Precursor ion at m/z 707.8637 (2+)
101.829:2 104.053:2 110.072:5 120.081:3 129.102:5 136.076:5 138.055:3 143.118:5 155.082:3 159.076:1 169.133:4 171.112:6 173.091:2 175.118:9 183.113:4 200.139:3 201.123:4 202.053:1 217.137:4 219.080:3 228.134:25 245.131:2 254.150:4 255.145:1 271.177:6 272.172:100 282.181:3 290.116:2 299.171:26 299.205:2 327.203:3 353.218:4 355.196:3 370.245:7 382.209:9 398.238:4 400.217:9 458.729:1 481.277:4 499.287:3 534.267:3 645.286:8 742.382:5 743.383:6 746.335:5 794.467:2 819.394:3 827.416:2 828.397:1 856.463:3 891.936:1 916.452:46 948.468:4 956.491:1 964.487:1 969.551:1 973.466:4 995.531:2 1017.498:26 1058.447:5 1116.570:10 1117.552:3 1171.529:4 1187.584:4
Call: AGVAVTPGLDFDPR (prob. 90%)
Molecular formula: C63H99N17O20
Calculated mass: 1413.7252 Da
Mass error: -8.7 ppm
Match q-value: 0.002
Source protein: Aminotransferase (Pden_1818, A1B321)
Taxon: Paracoccus denitrificans
Observed mass: 1413.713 Da
Fragment assignments:
  120.081 Imm-F
  143.118 VA-CO internal
  155.082 PG internal
  171.112 VA internal
  175.118 y(1)
  183.113 VT-H2O internal
  200.139 a(3)
  201.123 VT internal
  228.134 b(3)
  255.145 y(2)-NH3
  271.177 a(4)
  272.172 y(2)
  299.171 b(4)
  327.203 GVAV internal
  355.196 VTPG internal
  370.245 a(5)
  398.238 b(5)
  458.729 y(8)(2+)
  481.277 b(6)-H2O
  499.287 b(6)
  534.267 y(4)
  645.286 PGLDFD internal
  819.394 y(7)
  916.452 y(8)
  1017.498 y(9)
  1116.570 y(10)

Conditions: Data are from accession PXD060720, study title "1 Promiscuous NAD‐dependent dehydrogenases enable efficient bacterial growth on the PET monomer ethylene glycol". The sample was obtained from Paracoccus denitrificans SD1. Sample conditions: material: cells. Digestion was done with trypsin. MS/MS on Orbitrap Exploris 480, fragmentation by HCD.